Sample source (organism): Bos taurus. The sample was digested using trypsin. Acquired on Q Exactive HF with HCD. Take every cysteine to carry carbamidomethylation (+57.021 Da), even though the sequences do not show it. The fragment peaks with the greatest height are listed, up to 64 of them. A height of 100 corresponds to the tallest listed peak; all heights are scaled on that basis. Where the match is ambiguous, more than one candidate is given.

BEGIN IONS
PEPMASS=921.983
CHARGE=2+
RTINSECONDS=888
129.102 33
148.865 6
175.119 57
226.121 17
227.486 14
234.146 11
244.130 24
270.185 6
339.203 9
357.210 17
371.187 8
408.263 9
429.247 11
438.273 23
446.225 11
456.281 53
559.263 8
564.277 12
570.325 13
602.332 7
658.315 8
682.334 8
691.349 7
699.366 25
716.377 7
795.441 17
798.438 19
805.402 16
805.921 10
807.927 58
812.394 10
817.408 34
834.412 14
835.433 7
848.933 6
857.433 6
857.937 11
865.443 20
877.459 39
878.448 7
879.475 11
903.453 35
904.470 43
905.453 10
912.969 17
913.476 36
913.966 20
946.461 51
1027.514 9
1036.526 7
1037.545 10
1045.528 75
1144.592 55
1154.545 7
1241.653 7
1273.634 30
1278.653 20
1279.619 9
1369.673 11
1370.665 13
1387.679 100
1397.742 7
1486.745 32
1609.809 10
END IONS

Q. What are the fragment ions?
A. y1-H2O+ 129.102 | y2+ 234.146 | internal DK 244.130 | b3-H2O+ 339.203 | b3+ 357.210 | b4-H2O+ 438.273 | y4+ 446.225 | b4+ 456.281 | y10-NH3++ 564.277 | b5+ 570.325 | y5+ 602.332 | b6-NH3+ 682.334 | b6+ 699.366 | y6+ 716.377 | b7+ 798.438 | b14++ 805.402 | y14++ 807.927 | y7+ 817.408 | b15++ 848.933 | y15++ 865.443 | precursor-H2O++ 912.969 | precursor-NH3++ 913.476 | y8+ 946.461 | y9-H2O+ 1027.514 | y9+ 1045.528 | y10+ 1144.592 | b11+ 1241.653 | y11+ 1273.634 | y12-H2O+ 1369.673 | y12-NH3+ 1370.665 | y12+ 1387.679 | b12+ 1397.742 | y13+ 1486.745 | b14+ 1609.809

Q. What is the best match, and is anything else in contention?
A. IDKVNEVVETNRPDSK
Chance of being right: 0.99

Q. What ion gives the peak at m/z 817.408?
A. m/z 817.408 is identified as y7+, representing the last 7 residues (TNRPDSK), charge 1+.

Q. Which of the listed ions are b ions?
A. b3, b4, b5, b6, b7, b11, b12, b14 and b15.

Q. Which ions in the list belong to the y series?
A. y2, y4, y5, y6, y7, y8, y9, y10, y11, y12, y13, y14 and y15.